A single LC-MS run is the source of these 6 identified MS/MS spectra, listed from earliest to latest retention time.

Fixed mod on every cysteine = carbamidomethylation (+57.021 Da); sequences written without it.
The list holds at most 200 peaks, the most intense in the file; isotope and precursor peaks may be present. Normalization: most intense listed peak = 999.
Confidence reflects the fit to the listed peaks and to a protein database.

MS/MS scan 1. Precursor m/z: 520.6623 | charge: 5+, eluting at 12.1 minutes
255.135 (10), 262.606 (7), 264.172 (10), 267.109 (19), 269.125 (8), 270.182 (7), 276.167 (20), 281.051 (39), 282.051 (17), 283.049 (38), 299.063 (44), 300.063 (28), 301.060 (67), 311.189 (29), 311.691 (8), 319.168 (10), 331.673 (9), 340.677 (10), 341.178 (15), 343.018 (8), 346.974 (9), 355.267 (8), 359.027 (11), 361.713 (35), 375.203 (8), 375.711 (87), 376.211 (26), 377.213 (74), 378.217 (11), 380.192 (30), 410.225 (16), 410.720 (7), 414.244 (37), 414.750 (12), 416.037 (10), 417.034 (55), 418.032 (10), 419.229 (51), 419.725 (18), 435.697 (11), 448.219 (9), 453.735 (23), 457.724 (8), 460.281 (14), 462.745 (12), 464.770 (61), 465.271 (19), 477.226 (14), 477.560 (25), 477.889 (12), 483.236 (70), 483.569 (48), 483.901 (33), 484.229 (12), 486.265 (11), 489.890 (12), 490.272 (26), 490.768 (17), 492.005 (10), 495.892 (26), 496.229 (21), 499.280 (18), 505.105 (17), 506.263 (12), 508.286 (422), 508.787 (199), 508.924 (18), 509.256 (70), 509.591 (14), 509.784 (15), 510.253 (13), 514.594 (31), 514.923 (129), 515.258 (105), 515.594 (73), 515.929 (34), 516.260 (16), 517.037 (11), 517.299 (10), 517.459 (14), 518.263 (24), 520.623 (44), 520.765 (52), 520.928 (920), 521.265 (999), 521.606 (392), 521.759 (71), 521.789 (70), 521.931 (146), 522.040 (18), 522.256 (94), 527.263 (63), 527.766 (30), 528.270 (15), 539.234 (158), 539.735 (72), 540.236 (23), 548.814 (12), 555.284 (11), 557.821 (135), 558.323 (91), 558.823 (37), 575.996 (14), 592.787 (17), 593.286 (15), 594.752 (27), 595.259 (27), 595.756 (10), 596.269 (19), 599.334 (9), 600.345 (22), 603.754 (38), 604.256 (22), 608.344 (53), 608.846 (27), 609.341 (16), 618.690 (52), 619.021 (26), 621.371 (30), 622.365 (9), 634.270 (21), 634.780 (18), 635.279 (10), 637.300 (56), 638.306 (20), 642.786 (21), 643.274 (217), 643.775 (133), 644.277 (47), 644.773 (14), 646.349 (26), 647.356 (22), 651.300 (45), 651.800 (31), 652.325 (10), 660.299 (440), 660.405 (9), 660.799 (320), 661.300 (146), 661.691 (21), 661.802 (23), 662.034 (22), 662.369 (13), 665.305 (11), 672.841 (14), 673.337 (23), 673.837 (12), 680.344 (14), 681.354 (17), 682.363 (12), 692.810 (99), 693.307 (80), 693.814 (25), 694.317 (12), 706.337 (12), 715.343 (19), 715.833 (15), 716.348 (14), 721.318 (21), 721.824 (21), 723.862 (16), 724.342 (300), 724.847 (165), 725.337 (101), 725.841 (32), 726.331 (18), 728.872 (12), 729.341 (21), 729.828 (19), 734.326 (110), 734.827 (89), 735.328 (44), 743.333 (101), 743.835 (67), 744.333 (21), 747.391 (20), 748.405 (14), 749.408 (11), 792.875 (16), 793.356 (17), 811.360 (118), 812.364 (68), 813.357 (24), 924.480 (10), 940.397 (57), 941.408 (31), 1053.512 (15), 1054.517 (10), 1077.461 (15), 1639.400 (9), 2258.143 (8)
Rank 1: ERPSNEDREGDVTVSTARPTQVR, 90%
Formula: C104H175N37O41 | Monoisotopic mass: 2598.2746 Da | Mass error: +0.2 ppm | Intensity explained: 23% | Backbone bonds with an ion: 7 of 22 | Order taken from the database: E1-D11, A17-R18, P19-R23
Fragment matches: 508.29 (y_9++); 643.27 (b_11++); 508.79 (y_9++ isotope); 557.82 (y_10++); 643.78 (b_11++ isotope); 734.33 (b_13-H2O++); 743.33 (b_13++); 692.81 (b_12++); 558.32 (y_10++ isotope); 734.83 (b_13-H2O++ isotope); 693.31 (b_12++ isotope); 743.84 (b_13++ isotope); 464.77 (y_8++); 608.34 (y_11++); 644.28 (b_11++ 2nd isotope); 735.33 (b_13-H2O++ 2nd isotope); 558.82 (y_10++ 2nd isotope); 414.24 (y_7++); 608.85 (y_11++ isotope); 495.89 (b_13+++); 693.81 (b_12++ 2nd isotope); 600.35 (y_5); 744.33 (b_13++ 2nd isotope); 634.27 (b_11-H2O++); 496.23 (b_13+++ isotope); 465.27 (y_8++ isotope); 499.28 (y_9-H2O++); 792.88 (b_14++); 644.77 (b_11++ 3rd isotope); 548.81 (y_10-H2O++); 694.32 (b_12++ 3rd isotope); 414.75 (y_7++ isotope); 486.27 (y_4-NH3); 599.33 (y_11-H2O++); 269.13 (b_2-NH3)

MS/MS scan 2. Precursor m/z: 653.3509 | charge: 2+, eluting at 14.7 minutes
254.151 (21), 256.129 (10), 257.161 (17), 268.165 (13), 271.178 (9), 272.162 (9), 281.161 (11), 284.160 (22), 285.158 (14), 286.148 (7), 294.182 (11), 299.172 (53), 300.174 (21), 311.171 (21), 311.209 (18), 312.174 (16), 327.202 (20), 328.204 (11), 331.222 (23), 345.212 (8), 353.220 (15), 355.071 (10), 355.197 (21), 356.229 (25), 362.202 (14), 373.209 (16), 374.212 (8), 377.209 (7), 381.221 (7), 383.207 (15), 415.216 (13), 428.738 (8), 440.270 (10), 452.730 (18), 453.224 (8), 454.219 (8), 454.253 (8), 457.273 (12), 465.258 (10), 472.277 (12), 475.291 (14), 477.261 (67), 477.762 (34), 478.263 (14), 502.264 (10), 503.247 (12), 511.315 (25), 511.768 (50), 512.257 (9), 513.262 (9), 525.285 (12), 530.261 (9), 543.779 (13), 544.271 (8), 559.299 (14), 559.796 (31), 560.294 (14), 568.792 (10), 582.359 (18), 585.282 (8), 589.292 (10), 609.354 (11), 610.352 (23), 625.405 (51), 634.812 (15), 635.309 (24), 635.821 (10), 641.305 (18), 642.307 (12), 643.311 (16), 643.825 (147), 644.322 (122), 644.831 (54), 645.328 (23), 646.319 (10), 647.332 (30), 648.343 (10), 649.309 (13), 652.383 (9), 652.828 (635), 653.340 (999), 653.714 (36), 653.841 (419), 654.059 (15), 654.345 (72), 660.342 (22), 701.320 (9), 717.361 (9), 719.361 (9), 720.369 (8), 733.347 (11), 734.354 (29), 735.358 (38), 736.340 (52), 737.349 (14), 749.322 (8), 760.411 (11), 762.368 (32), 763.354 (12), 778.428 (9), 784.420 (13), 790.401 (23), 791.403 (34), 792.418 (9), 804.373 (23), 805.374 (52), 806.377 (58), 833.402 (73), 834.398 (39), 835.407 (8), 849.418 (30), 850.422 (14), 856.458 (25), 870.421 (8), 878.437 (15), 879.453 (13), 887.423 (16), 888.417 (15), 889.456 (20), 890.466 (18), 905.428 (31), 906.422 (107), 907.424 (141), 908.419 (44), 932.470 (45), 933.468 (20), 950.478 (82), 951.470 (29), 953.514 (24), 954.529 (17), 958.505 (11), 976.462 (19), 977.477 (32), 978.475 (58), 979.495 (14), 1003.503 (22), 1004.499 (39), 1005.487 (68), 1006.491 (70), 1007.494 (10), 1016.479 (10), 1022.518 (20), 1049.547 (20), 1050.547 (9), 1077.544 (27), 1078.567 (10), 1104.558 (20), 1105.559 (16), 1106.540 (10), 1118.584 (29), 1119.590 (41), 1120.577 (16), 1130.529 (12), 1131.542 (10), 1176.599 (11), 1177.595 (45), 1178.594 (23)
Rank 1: KGAVTISTNMAGR, 90%
Formula: C53H96N18O18S | Monoisotopic mass: 1304.6871 Da | Mass error: +0.1 ppm | Intensity explained: 8% | Backbone bonds with an ion: 8 of 12 | Order taken from the database: T8-M10, A11-R13
Fragment matches: 950.48 (y_9); 736.34 (y_7); 932.47 (y_9-H2O); 1177.60 (y_12); 849.42 (y_8); 356.23 (b_4); 1178.59 (y_12 isotope); 1049.55 (y_10); 933.47 (y_9-H2O isotope); 257.16 (b_3); 1120.58 (y_11); 850.42 (y_8 isotope); 737.35 (y_7 isotope); 649.31 (y_6); 457.27 (b_5); 502.26 (b_10++); 1050.55 (y_10 isotope); 286.15 (y_3-NH3)
Likely interfering peptide: GSGSTATNTVQPPVTGGAAQR [z=3] - 374.21 (y_3); 660.34 (y_7); 856.46 (y_9); 953.51 (y_10)

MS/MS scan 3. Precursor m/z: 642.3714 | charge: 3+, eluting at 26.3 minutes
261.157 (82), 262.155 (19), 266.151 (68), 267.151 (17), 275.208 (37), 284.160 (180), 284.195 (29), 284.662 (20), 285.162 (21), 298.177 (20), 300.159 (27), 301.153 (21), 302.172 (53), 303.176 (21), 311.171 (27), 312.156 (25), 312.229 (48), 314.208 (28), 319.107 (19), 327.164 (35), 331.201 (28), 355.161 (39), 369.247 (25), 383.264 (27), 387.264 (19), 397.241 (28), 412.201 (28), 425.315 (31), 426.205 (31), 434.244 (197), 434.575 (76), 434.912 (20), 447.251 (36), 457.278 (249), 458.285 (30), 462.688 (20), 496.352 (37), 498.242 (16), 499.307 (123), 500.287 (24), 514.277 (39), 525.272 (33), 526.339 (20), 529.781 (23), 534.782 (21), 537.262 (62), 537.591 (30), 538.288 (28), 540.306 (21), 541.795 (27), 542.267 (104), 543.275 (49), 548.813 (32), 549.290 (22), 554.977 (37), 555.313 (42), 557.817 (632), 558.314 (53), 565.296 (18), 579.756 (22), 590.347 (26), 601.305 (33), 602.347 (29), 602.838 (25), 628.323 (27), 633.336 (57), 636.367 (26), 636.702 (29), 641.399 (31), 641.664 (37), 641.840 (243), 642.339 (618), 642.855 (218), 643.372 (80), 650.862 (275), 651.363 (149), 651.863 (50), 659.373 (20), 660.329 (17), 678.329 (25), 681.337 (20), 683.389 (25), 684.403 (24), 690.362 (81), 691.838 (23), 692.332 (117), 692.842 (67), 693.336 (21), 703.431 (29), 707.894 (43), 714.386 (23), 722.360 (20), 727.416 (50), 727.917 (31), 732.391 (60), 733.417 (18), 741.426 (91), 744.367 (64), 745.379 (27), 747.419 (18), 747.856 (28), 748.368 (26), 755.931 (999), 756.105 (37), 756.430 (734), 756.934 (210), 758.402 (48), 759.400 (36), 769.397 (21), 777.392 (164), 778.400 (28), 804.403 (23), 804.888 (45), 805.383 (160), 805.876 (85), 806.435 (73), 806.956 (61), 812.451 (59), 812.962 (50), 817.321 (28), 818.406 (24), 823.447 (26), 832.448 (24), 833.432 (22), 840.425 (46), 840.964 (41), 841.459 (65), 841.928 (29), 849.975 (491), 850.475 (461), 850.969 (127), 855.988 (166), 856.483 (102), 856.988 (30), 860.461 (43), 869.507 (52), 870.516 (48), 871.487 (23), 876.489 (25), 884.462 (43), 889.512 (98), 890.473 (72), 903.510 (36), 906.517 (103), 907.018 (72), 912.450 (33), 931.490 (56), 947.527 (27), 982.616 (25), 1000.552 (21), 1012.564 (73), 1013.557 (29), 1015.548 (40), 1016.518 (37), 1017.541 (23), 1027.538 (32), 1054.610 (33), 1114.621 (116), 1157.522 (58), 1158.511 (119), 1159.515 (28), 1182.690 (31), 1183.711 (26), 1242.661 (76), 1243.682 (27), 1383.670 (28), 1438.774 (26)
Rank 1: LLSTGGTLEALKGAGVPVNK, 99%
Formula: C85H149N23O27 | Monoisotopic mass: 1924.0993 Da | Mass error: -3.6 ppm | Intensity explained: 36% | Backbone bonds with an ion: 11 of 19 | Order taken from the database: G6-L8, E9-A10, L11-K12, A14-V16, P17-V18, N19-K20
Fragment matches: 755.93 (y_16++); 756.43 (y_16++ isotope); 849.98 (y_18++); 850.48 (y_18++ isotope); 457.28 (y_4); 756.93 (y_16++ 2nd isotope); 284.16 (internal LST-H2O); 850.97 (y_18++ 2nd isotope); 906.52 (y_19++); 741.43 (y_8); 261.16 (y_2); 907.02 (y_19++ isotope); 841.46 (y_18-NH3++); 302.17 (internal LST); 727.42 (y_15++); 840.96 (y_18-H2O++); 727.92 (y_15++ isotope); 1182.69 (y_12); 458.29 (y_4 isotope); 636.70 (prec-H2O+++ isotope); 314.21 (b_3); 397.24 (b_4-H2O); 311.17 (internal PVN); 636.37 (prec-H2O+++); 982.62 (y_10); 684.40 (y_7); 303.18 (internal LST isotope); 285.16 (internal LST-H2O isotope); 747.42 (y_16-NH3++)

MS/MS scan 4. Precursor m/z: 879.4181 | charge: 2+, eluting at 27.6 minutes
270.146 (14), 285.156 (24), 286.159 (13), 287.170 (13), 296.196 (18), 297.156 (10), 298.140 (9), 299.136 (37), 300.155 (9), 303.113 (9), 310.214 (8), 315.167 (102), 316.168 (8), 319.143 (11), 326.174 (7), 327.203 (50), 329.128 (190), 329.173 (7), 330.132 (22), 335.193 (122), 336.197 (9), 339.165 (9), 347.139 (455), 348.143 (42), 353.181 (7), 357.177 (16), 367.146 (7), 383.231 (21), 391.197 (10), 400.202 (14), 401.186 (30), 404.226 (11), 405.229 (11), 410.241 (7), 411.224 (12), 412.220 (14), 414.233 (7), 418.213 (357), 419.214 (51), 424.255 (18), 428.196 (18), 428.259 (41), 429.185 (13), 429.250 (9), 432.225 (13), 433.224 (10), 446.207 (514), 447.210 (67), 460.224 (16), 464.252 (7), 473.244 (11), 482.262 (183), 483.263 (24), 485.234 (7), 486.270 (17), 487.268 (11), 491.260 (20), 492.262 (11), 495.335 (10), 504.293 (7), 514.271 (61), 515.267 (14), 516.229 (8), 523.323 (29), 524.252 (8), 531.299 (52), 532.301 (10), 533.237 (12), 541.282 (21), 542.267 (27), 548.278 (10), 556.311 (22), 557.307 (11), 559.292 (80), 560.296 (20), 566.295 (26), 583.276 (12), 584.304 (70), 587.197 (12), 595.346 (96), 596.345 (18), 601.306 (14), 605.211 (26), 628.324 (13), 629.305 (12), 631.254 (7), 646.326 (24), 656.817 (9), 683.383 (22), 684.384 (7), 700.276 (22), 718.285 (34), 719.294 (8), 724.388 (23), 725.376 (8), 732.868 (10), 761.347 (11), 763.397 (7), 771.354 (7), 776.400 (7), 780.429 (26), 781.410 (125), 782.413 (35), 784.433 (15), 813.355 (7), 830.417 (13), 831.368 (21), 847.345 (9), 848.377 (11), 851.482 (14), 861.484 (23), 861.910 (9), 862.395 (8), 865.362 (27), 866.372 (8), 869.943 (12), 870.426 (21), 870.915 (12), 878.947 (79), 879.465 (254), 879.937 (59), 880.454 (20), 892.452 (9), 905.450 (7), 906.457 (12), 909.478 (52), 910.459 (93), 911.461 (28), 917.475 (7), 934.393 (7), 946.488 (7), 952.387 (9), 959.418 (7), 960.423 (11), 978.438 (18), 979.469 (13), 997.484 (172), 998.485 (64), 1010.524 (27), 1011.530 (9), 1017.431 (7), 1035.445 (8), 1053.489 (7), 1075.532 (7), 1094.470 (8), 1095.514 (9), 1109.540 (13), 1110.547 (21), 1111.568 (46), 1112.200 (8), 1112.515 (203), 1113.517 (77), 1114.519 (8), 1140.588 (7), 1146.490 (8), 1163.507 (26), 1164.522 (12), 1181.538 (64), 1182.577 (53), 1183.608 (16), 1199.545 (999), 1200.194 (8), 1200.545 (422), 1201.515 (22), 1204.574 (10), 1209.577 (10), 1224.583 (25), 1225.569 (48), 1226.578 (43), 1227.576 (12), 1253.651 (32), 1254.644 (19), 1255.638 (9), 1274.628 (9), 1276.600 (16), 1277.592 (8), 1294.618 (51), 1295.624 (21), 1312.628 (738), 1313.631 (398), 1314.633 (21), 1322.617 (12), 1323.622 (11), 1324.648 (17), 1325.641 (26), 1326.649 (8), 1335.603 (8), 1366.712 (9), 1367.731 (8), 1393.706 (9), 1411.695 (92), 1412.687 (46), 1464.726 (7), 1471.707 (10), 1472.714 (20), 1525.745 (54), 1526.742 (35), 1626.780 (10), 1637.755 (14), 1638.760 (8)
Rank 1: MTNVISDSEGEIFSTK, 99%
Formula: C74H120N18O29S | Monoisotopic mass: 1756.8189 Da | Mass error: +1.5 ppm | Intensity explained: 72% | Backbone bonds with an ion: 13 of 15 | Order taken from the database: S14-K16
Fragment matches: 1199.55 (y_11); 1312.63 (y_12); 446.21 (b_4); 347.14 (b_3); 1200.55 (y_11 isotope); 1313.63 (y_12 isotope); 418.21 (a_4); 1112.52 (y_10); 329.13 (b_3-H2O); 482.26 (y_4); 997.48 (y_9); 781.41 (y_7); 335.19 (y_3); 315.17 (internal TNV); 595.35 (y_5); 910.46 (y_8); 1411.70 (y_13); 559.29 (b_5); 1113.52 (y_10 isotope); 447.21 (b_4 isotope); 998.49 (y_9 isotope); 1181.54 (y_11-H2O); 1525.75 (y_14); 531.30 (a_5); 1294.62 (y_12-H2O); 419.21 (a_4 isotope); 327.20 (internal NVI); 1412.69 (y_13 isotope); 348.14 (b_3 isotope); 782.41 (y_7 isotope); 1526.74 (y_14 isotope); 911.46 (y_8 isotope); 542.27 (b_5-NH3); 483.26 (y_4 isotope); 646.33 (b_6); 724.39 (y_6); 330.13 (b_3-H2O isotope); 1314.63 (y_12 2nd isotope); 541.28 (b_5-H2O); 1295.62 (y_12-H2O isotope); 560.30 (b_5 isotope); 428.20 (b_4-H2O); 596.35 (y_5 isotope); 429.19 (b_4-NH3); 979.47 (y_9-H2O); 848.38 (b_8); 319.14 (a_3); 761.35 (b_7); 532.30 (a_5 isotope); 297.16 (internal TNV-H2O); 1626.78 (y_15); 656.82 (y_12++); 336.20 (y_3 isotope); 300.16 (internal GEI); 316.17 (internal TNV isotope); 1114.52 (y_10 2nd isotope); 464.25 (y_4-H2O); 414.23 (internal NVIS); 959.42 (b_9-H2O); 763.40 (y_7-H2O)

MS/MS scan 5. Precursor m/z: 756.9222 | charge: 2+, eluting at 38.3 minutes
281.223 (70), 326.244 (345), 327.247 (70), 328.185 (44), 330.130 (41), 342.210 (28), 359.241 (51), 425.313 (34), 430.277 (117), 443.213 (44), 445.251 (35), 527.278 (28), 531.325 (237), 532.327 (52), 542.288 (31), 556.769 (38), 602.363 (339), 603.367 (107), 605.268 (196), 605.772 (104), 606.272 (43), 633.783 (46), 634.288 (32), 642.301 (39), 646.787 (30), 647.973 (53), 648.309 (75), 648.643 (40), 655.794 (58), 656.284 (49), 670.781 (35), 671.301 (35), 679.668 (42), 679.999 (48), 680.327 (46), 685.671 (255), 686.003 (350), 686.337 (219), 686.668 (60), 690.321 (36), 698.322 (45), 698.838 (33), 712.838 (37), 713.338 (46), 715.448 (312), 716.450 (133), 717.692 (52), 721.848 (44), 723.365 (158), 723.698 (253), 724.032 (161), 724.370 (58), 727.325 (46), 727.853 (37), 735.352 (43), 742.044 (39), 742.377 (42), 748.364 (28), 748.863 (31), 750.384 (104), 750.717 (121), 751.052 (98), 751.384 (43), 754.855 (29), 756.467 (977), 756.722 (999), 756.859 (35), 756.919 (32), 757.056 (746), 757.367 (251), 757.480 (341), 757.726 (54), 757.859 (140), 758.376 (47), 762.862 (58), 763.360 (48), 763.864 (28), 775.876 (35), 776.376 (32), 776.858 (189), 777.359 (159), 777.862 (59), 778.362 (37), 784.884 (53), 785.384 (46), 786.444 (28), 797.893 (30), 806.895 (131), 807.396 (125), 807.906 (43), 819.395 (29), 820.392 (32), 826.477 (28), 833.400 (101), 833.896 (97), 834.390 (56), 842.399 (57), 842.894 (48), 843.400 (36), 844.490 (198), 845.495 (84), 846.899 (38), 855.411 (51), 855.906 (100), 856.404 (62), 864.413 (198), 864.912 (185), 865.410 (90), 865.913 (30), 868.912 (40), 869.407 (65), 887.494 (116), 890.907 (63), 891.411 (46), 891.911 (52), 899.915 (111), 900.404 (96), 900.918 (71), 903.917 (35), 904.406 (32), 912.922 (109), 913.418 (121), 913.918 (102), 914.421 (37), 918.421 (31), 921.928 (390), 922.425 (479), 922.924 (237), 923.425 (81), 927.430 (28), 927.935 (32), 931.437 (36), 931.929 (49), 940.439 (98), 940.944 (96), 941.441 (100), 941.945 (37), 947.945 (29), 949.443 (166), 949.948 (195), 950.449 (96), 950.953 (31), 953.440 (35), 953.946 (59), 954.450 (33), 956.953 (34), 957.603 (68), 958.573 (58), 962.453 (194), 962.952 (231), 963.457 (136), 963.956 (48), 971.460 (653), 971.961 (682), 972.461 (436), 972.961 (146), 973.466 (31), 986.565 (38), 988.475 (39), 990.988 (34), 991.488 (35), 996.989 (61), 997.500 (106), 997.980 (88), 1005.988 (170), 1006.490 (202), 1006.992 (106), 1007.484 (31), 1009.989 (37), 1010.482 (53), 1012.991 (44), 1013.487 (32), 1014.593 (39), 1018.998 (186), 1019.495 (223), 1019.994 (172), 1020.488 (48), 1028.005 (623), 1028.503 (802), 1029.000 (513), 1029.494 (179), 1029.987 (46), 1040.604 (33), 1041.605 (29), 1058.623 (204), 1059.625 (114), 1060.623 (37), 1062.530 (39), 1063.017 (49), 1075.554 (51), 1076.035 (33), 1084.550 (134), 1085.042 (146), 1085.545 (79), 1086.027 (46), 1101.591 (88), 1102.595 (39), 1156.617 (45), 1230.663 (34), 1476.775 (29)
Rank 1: LGLQDVTDLLAQAR, 90%
Formula: C65H113N19O22 | Monoisotopic mass: 1511.8308 Da | Mass error: -0.6 ppm | Intensity explained: 3% | Backbone bonds with an ion: 5 of 13 | Order taken from the database: L1-Q4, D8-L10, A11-R14
Fragment matches: 1084.55 (y_10-NH3); 887.49 (y_8); 1101.59 (y_10); 1085.55 (y_10-NH3 isotope); 1102.60 (y_10 isotope); 986.57 (y_9); 445.25 (y_4); 756.92 (prec++); 542.29 (y_10-H2O++); 527.28 (b_5); 786.44 (y_7)

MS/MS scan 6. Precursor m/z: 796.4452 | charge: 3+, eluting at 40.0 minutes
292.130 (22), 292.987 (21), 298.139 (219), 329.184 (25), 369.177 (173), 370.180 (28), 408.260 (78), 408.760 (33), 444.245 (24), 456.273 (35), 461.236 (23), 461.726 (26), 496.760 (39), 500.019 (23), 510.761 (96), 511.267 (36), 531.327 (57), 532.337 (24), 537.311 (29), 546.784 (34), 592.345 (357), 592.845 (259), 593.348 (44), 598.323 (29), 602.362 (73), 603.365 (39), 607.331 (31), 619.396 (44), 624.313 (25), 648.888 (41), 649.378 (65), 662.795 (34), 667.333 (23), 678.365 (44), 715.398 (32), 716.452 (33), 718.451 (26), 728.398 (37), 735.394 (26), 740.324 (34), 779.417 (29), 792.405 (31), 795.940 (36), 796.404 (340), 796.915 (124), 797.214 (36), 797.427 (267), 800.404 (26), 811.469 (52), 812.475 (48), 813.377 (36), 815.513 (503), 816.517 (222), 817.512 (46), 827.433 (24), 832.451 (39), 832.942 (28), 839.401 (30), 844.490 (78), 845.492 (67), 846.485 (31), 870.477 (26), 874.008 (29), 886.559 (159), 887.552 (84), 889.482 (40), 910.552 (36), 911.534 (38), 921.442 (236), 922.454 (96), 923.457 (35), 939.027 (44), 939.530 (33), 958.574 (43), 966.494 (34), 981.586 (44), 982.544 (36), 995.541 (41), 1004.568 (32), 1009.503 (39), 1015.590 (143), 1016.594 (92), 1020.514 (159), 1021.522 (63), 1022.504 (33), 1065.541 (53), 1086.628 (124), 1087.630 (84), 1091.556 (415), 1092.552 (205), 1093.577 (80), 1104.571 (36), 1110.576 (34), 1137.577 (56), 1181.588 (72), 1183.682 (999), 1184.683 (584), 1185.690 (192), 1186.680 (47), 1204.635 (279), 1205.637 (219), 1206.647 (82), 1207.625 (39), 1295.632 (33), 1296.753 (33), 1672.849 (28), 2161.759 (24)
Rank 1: KYIAMAGGEVALPAEAPVFALLR, 99%
Formula: C111H179N27O29S | Monoisotopic mass: 2386.3083 Da | Mass error: +2.3 ppm | Intensity explained: 68% | Backbone bonds with an ion: 14 of 22 | Order taken from the database: K1-M5, F19-R23
Fragment matches: 1183.68 (y_11); 1184.68 (y_11 isotope); 815.51 (y_7); 1091.56 (b_11); 592.35 (y_11++); 1204.64 (b_12); 592.85 (y_11++ isotope); 921.44 (b_9); 816.52 (y_7 isotope); 298.14 (internal PAE); 1205.64 (b_12 isotope); 1092.55 (b_11 isotope); 1185.69 (y_11 2nd isotope); 369.18 (internal PAEA); 1020.51 (b_10); 886.56 (y_8); 1015.59 (y_9); 1086.63 (y_10); 922.45 (b_9 isotope); 510.76 (b_10++); 1016.59 (y_9 isotope); 1087.63 (y_10 isotope); 1206.65 (b_12 2nd isotope); 408.26 (y_7++); 602.36 (y_5-NH3); 1021.52 (b_10 isotope); 593.35 (y_11++ 2nd isotope); 619.40 (y_5); 678.37 (b_6); 648.89 (y_12++); 603.37 (y_5-NH3 isotope); 511.27 (b_10++ isotope); 923.46 (b_9 2nd isotope); 408.76 (y_7++ isotope); 1296.75 (y_12); 792.41 (b_8); 607.33 (b_5); 370.18 (internal PAEA isotope); 735.39 (b_7); 718.45 (y_6)

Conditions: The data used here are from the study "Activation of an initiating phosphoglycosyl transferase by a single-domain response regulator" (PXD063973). Origin (species): Myxococcus xanthus DK 1622. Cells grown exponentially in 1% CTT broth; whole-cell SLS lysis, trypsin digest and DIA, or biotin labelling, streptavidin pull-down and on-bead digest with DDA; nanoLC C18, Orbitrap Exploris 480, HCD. The digest was prepared with trypsin. Instrument and fragmentation method: Orbitrap Exploris 480, HCD.